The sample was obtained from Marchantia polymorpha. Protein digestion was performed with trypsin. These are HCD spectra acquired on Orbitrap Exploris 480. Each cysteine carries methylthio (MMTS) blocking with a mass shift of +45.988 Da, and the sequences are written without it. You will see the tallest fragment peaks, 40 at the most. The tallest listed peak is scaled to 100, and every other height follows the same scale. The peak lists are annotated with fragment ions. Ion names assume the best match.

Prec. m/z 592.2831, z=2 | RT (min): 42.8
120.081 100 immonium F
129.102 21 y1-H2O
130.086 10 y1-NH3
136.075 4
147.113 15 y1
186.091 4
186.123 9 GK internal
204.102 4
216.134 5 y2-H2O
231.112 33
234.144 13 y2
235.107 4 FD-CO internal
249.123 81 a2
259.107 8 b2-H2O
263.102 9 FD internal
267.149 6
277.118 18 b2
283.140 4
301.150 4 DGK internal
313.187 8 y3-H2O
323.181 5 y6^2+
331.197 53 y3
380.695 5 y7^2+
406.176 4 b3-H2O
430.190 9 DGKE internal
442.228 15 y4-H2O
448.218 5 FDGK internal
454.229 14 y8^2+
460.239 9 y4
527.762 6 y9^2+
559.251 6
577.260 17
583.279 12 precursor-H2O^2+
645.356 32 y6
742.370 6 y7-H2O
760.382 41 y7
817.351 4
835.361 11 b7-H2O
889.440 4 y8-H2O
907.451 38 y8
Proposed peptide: EFFDGKEPSK
How sure: 0.99
Lower-ranked matches: n/a
Mods: none; Elemental formula: C54H78N12O18; Mass error: -3.4 ppm; Share of listed intensity explained: 87%; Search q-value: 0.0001; Source protein: Uncharacterized protein (AXG93_4324s1140, A0A176VZV9); Observed mass: 1182.552 Da; Order not fixed by the main ion series: G5-K6